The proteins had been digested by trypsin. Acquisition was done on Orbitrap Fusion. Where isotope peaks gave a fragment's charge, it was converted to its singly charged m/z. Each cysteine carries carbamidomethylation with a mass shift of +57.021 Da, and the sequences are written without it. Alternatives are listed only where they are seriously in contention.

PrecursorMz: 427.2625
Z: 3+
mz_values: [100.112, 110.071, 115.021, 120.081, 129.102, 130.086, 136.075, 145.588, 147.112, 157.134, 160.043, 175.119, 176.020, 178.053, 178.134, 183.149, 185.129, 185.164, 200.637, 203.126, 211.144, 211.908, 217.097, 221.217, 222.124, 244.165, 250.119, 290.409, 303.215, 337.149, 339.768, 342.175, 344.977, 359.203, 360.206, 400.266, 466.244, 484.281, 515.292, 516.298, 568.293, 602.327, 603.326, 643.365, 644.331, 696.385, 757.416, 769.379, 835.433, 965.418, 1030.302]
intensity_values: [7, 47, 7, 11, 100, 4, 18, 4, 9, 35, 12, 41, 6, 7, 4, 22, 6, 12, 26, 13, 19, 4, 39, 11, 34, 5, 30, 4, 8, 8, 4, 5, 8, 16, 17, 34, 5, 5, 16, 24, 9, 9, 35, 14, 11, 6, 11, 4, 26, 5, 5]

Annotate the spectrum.
175.119 y1 +R; 303.215 y2 +K; 400.266 y3 +P; 200.637 y3^2; 515.292 y4 +D; 644.331 y5 +E; 757.416 y6 +L; 484.281 y8^2 +PL; 185.129 b2 +AL; 157.134 a2; 568.293 int PLLED

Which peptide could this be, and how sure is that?
1. ALKPLLEDPKR (prob. 0.99)

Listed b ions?
b2.

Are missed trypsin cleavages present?
No cut occurred after K10, so the count is 1.

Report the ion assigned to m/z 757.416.
The peak at m/z 757.416 is assigned to y6, which represents the last 6 residues (LEDPKR), charge 1+.

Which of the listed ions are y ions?
y1, y2, y3, y4, y5, y6 and y8.